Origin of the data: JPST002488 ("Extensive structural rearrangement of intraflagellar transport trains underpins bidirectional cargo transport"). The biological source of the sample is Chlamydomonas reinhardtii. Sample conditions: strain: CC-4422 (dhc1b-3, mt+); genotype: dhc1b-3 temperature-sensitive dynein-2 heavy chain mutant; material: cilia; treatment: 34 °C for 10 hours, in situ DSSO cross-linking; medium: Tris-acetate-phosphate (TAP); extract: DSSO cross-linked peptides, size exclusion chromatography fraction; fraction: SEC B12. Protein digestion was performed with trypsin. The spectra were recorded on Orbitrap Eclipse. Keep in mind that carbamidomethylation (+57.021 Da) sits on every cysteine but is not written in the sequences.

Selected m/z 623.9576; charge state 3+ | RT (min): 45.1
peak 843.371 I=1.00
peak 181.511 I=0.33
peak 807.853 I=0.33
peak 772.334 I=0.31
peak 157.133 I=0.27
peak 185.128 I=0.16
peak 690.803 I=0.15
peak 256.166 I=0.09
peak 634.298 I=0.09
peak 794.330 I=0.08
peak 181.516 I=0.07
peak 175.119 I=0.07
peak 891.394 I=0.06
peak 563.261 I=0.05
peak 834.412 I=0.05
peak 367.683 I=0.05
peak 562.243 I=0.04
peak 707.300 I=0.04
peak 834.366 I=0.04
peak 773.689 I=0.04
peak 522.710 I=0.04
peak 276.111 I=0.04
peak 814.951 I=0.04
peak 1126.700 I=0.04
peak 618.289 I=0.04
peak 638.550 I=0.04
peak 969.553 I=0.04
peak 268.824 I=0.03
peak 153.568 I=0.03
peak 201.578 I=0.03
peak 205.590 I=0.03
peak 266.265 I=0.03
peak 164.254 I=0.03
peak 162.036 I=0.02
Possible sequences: {"ALAAYCRDDSLACLDR": "99%"}
Chemical formula: C76H124N24O27S2
Monoisotopic mass: 1868.8509 Da
Share of listed intensity explained: 72%
Source protein: Nephrocystin 3-like N-terminal domain-containing protein (CHLRE_13g563700v5, A0A2K3CZ61)
Location: 1019-1034
Taxon: Chlamydomonas reinhardtii
Precursor neutral mass: 1868.851 Da
Peak annotations: 843.37 is y14²⁺ | 807.85 is y13²⁺ | 772.33 is y12²⁺ | 157.13 is a2 | 185.13 is b2 | 690.80 is y11²⁺ | 256.17 is b3 | 634.30 is y5 | 175.12 is y1 | 891.39 is y15-NH3²⁺ | 563.26 is y4 | 834.41 is y7 | 562.24 is b10²⁺ | 834.37 is y14-H2O²⁺